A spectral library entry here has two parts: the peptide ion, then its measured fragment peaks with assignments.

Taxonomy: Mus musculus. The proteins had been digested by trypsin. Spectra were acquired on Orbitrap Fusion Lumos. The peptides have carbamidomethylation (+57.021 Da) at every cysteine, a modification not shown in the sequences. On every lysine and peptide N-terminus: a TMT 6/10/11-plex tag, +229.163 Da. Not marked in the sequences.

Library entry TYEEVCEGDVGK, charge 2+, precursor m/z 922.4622
(123.9370,138)
(136.0761,218) imm(Y)
(146.6448,119)
(146.6544,124)
(161.3708,132)
(178.3028,139)
(216.6428,131)
(226.1669,139)
(230.1707,999) tag ion
(274.9402,150)
(331.2189,212) b1
(376.2769,235) y1
(396.7080,134)
(433.2969,209) y2
(532.3664,444) y3
(543.3605,154)
(623.3264,189) b3
(649.4702,147)
(689.5956,159)
(752.3662,248) b4
(782.8106,149)
(789.4266,148)
(1286.9138,155)
Conf.: 99%

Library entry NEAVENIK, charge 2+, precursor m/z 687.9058
(159.1336,23)
(173.1499,66)
(175.1194,57)
(175.1567,33)
(176.1600,73)
(186.1533,63)
(188.1601,96)
(216.0983,55) int EN-CO
(229.1675,37)
(230.1707,999) tag ion
(244.0933,30) int EN
(247.1972,38)
(248.1812,57)
(273.2130,32)
(274.1884,23)
(315.1306,29)
(316.2191,98) a1
(331.2549,28)
(344.2140,262) b1
(345.1982,21)
(374.2248,21)
(376.2767,463) y1
(428.2351,27)
(445.2620,193) a2
(473.2568,520) b2
(473.3298,28)
(489.3612,174) y2
(516.2988,67) y7++
(544.2942,505) b3
(586.3771,29) y3-NH3
(601.3876,42)
(603.4042,215) y3
(615.3678,98) a4
(624.3940,24)
(643.3629,285) b4
(655.3582,46)
(655.8607,85)
(678.9000,27) precursor-H2O++
(679.3920,102) precursor-NH3++
(714.4362,36) y4-H2O
(732.4473,229) y4
(744.4120,64) a5
(770.4147,24)
(772.4053,287) b5
(831.5163,115) y5
(858.4534,62) a6
(869.4208,35) b6-NH3
(883.4963,27)
(886.4484,370) b6
(902.5525,131) y6
(971.5383,43) a7
(999.5321,126) b7
(1017.5450,37)
(1031.5944,68) y7
(1145.6367,57)
(1152.5764,23)
(1153.5892,35)
(1155.5944,25)
(1199.6516,55)
(1200.6520,60)
(1202.6616,61)
(1216.6740,115)
(1217.6753,220)
(1219.6841,142)
Conf.: 99%

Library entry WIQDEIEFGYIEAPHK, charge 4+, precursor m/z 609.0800
(120.0810,436) imm(F)
(136.0759,999) imm(Y)
(155.0818,64)
(173.1499,48)
(175.1192,57)
(185.0560,45)
(193.0974,160) int GY-CO
(197.1289,49)
(205.0974,46) int FG
(215.1393,116) int EI-CO
(221.0925,82) int GY
(227.0667,79) int DE-H2O
(230.1705,563) tag ion
(231.1130,109)
(235.1193,103) int PH
(243.1343,230) int EI
(244.0932,50) int QD
(245.0772,178) int DE
(249.1238,87)
(249.1602,143) int YI-CO
(251.1733,157)
(257.1713,420) y2++
(259.1081,148)
(277.1549,62) int YI
(305.6979,422) y3++
(334.1404,81) int EFG
(334.1766,73) int GYI
(341.2166,96) y4++
(368.1609,147) int FGY
(376.2763,732) y1
(388.2551,117) a1
(396.7326,94) y5-H2O++
(416.2501,504) b1
(451.1979,88)
(462.2802,70) y6++
(463.2195,51) int GYIE
(469.2089,62)
(473.2568,97)
(501.3399,73) a2
(513.3353,506) y2
(523.3192,54)
(529.3344,562) b2
(546.3611,69)
(559.3037,53)
(572.3220,82) y8++
(579.2883,49)
(587.2996,251)
(592.2748,60)
(657.3931,287) b3
(681.4254,254) y4
(722.3674,75)
(750.3644,68)
(755.3952,57) b4-NH3
(761.3717,87)
(772.4200,837) b4
(792.4570,96) y5-H2O
(810.4680,269) y5
(873.4672,219) a5
(886.5204,143)
(901.4625,935) b5
(923.5511,103) y6
(1014.5451,92) b6
(1104.5098,62)
(1143.5901,63) b7
Conf.: 99%

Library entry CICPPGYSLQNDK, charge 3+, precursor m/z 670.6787
(120.0811,102)
(133.0433,125) imm(C(cam))
(136.0760,351) imm(Y)
(156.0771,70)
(173.1289,105) int SL-CO
(175.1193,66)
(176.1600,49)
(180.1023,75)
(188.1600,49)
(201.1238,50) int SL
(223.1446,66)
(230.1707,841) tag ion
(238.1492,140)
(247.1084,64)
(248.1813,973)
(252.1349,149) int PPG
(260.6599,62)
(269.1614,124)
(286.6574,115)
(287.1429,95)
(290.1506,45)
(313.2446,52)
(332.1622,133)
(335.7328,50)
(336.2289,51)
(362.2068,47) a1
(371.7251,223)
(376.2766,652) y1
(380.6887,74)
(387.1669,52)
(387.2039,106)
(390.2017,318) b1
(415.1984,58) int PPGY
(422.2484,52)
(433.2983,94)
(475.2910,101) a2
(484.2200,141)
(491.3040,213) y2
(503.2860,355) b2
(520.3131,74)
(542.3148,52)
(550.6296,62)
(565.9650,46)
(572.3073,241)
(588.3214,55) y3-NH3
(596.3162,92)
(601.3147,64)
(605.3467,387) y3
(608.8124,47)
(611.6513,88)
(635.3220,250) a3
(649.3461,96)
(663.3169,999) b3
(687.4614,51)
(715.3935,47) y4-H2O
(716.3795,176) y4-NH3
(733.4058,211) y4
(742.4432,56)
(846.4902,45) y5
(914.4437,262) b6
(933.5217,82) y6
(1049.5129,60)
(1146.5275,70) b8-H2O
(1164.5387,52) b8
Conf.: 99%